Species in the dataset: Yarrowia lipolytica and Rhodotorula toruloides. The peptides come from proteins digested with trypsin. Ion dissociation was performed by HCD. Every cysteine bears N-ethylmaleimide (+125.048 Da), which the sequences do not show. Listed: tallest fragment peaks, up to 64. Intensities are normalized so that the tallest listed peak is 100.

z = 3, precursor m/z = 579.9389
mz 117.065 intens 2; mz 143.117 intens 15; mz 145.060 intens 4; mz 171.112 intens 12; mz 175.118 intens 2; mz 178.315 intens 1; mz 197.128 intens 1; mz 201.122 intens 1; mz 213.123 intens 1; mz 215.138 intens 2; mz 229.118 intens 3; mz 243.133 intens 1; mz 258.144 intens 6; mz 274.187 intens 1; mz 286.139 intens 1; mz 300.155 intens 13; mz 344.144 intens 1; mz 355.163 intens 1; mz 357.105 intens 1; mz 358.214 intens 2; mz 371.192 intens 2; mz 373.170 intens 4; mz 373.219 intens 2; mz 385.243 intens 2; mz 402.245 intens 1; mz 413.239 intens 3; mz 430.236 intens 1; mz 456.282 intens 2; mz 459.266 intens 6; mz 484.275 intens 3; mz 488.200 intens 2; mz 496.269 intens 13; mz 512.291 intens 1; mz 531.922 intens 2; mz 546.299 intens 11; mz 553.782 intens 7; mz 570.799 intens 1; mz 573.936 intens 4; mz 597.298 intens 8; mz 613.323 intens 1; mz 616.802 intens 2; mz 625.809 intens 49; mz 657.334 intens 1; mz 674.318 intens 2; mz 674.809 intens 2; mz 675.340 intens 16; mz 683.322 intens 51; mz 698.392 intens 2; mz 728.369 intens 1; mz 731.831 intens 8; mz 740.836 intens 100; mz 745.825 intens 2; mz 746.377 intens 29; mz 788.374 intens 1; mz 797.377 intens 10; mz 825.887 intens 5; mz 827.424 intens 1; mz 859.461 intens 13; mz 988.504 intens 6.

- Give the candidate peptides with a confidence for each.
  #1 SGLDDGSDFESVRPTR (confidence 0.99)

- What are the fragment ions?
  a2 = 117.065, b2 = 145.060, y1 = 175.118, int. LD-CO = 201.122, int. LD = 229.118, b3 = 258.144, int. GLD = 286.139, int. LDD = 344.144, b4-H2O = 355.163, y6++ = 358.214, b4 = 373.170, y3 = 373.219, b5 = 488.200, y8++ = 496.269, y4-NH3 = 512.291, y14+++ = 531.922, y9++ = 553.782, p-H2O+++ = 573.936, y10++ = 597.298, y11-H2O++ = 616.802, y11++ = 625.809, y12-H2O++ = 674.318, y12-NH3++ = 674.809, y12++ = 683.322, y6-NH3 = 698.392, b14++ = 731.831, y13++ = 740.836, y14-H2O++ = 788.374, y14++ = 797.377, y15++ = 825.887
Probable co-eluting peptide: GLEIAESGQRV (2+, m/z 579.81): b2 = 171.112, y2 = 274.187, b3 = 300.155, y3 = 402.245, b4 = 413.239, y4 = 459.266, b5 = 484.275, y5 = 546.299, b6 = 613.323, y6 = 675.340, y7 = 746.377, y8 = 859.461, y9 = 988.504